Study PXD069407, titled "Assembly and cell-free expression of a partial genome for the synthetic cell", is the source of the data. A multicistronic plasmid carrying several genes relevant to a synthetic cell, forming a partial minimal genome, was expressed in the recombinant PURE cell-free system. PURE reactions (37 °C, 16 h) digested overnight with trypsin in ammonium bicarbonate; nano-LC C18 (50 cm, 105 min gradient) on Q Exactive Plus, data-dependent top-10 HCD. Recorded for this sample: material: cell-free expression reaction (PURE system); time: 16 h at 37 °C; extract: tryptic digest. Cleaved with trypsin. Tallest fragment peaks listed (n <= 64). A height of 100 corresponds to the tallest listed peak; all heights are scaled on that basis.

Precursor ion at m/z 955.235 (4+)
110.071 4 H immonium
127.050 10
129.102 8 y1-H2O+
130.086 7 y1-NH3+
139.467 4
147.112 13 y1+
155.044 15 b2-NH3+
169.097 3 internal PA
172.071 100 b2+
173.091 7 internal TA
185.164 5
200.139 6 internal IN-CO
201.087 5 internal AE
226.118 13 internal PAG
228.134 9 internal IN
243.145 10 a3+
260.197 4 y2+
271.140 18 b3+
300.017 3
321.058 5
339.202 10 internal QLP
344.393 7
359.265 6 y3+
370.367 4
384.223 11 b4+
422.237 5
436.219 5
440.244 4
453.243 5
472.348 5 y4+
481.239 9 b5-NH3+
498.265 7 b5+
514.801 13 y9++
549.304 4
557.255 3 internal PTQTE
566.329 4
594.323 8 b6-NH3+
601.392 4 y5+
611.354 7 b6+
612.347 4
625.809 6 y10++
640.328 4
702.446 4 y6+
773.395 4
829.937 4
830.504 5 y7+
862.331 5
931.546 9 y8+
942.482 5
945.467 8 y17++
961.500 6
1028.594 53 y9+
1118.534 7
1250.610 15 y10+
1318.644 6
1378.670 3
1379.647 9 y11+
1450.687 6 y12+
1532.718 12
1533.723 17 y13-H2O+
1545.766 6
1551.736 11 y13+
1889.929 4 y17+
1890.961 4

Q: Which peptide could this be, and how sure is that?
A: GNVINLSLGFSHPVDHQLPAGITAEC(cys)PTQTEIVLK - very likely

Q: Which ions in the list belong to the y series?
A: y1, y2, y3, y4, y5, y6, y7, y8, y9, y10, y11, y12, y13 and y17.

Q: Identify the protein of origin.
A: Large ribosomal subunit protein uL6 (rplF, P0AG57, Escherichia coli), residues 100 to 134.

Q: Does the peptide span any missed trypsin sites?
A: No missed sites.